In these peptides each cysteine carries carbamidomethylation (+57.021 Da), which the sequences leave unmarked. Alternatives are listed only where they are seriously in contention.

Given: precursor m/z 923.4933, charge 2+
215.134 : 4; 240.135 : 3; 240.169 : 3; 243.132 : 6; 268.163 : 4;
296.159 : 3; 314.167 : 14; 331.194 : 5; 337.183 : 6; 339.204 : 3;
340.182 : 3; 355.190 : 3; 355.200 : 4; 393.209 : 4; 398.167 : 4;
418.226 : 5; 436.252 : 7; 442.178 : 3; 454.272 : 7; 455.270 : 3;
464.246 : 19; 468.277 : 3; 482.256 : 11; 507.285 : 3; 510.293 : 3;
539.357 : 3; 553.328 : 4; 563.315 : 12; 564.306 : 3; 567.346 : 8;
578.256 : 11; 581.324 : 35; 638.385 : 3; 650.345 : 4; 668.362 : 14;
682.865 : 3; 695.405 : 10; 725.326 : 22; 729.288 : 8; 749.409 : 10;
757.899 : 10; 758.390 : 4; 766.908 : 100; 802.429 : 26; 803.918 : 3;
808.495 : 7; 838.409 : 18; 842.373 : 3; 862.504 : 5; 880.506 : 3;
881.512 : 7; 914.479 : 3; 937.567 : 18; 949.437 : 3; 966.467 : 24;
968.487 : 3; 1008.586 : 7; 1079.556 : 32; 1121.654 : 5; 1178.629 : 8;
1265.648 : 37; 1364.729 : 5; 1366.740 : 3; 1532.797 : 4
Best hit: ELAPAVSVLQLFCSSPK
ID confidence: very high
Also possible: nothing close
Modified residues: only the fixed ones; Formula: C83H136N20O25S; Calculated monoisotopic mass: 1844.9706 Da; Mass error: +0.8 ppm; Matched intensity: 80%; Bonds covered: 12 of 16; Observed mass: 1844.972 Da
Peak identities: internal-APA at 240.135, b2 at 243.132, internal-PAV at 268.163, b3-18 at 296.159, b3 at 314.167, y3 at 331.194, internal-APAV at 339.204, b4-18 at 393.209, y4 at 418.226, b5-18 at 464.246, b5 at 482.256, a6 at 553.328, b6-18 at 563.315, internal-PAVSVL at 567.346, y5 at 578.256, b6 at 581.324, b7-18 at 650.345, b7 at 668.362, y12^2+ at 682.865, y6 at 725.326, b8-18 at 749.409, y14-18^2+ at 757.899, y14-17^2+ at 758.390, y14^2+ at 766.908, y15^2+ at 802.429, y7 at 838.409, b9-18 at 862.504, b9 at 880.506, prec-18^2+ at 914.479, y8-17 at 949.437, y8 at 966.467, b10 at 1008.586, y9 at 1079.556, b11 at 1121.654, y10 at 1178.629, y11 at 1265.648, y12 at 1364.729, y14 at 1532.797

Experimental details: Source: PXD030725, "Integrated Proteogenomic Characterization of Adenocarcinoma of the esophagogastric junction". Taxon: Homo sapiens. Sample details: material: esophagogastric junction tissue. Protease used: trypsin. The measurements were made on autoflex.